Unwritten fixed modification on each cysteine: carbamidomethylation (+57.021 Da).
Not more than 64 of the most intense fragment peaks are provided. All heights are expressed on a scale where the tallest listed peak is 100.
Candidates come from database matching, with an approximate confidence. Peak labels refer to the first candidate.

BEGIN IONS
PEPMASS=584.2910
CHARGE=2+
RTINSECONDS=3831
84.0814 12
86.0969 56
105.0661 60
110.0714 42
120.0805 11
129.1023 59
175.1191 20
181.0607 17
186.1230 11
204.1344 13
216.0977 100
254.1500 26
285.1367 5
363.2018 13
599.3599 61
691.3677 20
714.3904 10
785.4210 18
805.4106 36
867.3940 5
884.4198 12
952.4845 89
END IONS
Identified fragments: 175.12: y1; 363.20: y3; 691.37: y6; 805.41: y7; 952.48: y8; 216.10: b2; 86.10: Imm-L/I; 120.08: Imm-F
Top hit: SQFNSQITSR (98%)
Mods: none
Molecular formula: C48H78N16O18
Cleavages seen: 5 of 9
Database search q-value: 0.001
Measured neutral mass: 1166.567 Da
Residues whose order the peaks leave open: S1-Q2, S5-I7, T8-S9

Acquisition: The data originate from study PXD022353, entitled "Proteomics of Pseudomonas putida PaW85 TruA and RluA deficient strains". The sample was taken from Pseudomonas putida KT2440. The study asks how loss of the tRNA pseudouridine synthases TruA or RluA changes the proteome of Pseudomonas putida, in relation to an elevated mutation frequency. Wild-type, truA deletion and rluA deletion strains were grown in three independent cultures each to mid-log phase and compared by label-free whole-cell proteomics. Sample details: strain: PaW85 (KT2440 isogenic); material: whole cells; genotype: truA deletion; medium: M9 glucose + casamino acids; time: mid-log phase. Digestion protease: trypsin. Instrument of acquisition: LTQ Orbitrap XL.